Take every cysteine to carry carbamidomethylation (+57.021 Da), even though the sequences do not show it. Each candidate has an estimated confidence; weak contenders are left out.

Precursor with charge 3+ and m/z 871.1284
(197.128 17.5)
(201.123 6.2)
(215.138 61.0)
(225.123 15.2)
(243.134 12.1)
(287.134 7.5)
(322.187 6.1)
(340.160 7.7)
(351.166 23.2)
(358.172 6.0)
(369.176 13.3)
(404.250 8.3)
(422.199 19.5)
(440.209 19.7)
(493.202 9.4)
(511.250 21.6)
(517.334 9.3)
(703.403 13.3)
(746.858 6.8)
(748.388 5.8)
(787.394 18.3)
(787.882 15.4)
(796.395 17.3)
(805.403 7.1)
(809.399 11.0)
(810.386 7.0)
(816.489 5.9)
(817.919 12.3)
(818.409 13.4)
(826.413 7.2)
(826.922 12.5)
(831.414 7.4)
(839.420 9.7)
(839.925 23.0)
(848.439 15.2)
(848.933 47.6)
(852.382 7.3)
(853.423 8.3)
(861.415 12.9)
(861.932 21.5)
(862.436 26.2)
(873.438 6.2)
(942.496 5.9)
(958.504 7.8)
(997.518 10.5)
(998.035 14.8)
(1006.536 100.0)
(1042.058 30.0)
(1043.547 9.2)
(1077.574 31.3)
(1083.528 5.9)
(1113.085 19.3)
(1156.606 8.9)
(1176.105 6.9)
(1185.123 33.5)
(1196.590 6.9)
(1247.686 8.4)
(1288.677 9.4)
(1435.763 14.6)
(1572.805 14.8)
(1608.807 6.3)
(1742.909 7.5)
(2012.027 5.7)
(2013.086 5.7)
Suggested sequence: EIGSAAAPTAGLHFTEEILGELKEK
Certainty: near certain
Theoretical neutral mass: 2610.3541 Da
Precursor mass error: +3.5 ppm
Cleavages seen: 13 of 24
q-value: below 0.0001
Source protein: S-adenosylmethionine:tRNA ribosyltransferase-isomerase (queA, A0ABM5LZB6)
Taxon: Bacillus atrophaeus
Neutral mass: 2610.363 Da
Order taken from the database: E1-I2, P8-A10, G11-L12, F14-I18, G20-E21, K23-K25
Annotated peaks: 215.138 = a2, 225.123 = b2-H2O, 243.134 = b2, 287.134 = internal GSAA, 369.176 = b4-H2O, 404.250 = y3, 440.209 = b5-H2O, 511.250 = b6-H2O, 517.334 = y4, 703.403 = y6, 816.489 = y7, 997.518 = y18-H2O++, 998.035 = y18-NH3++, 1006.536 = y18++, 1042.058 = y19++, 1077.574 = y20++, 1113.085 = y21++, 1156.606 = y22++, 1176.105 = y23-H2O++, 1185.123 = y23++, 1435.763 = y12, 1572.805 = y13, 1742.909 = y15

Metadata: The sample derives from Bacillus atrophaeus ATCC 9372. Proteins were subjected to digestion with trypsin. Recorded on Q Exactive HF.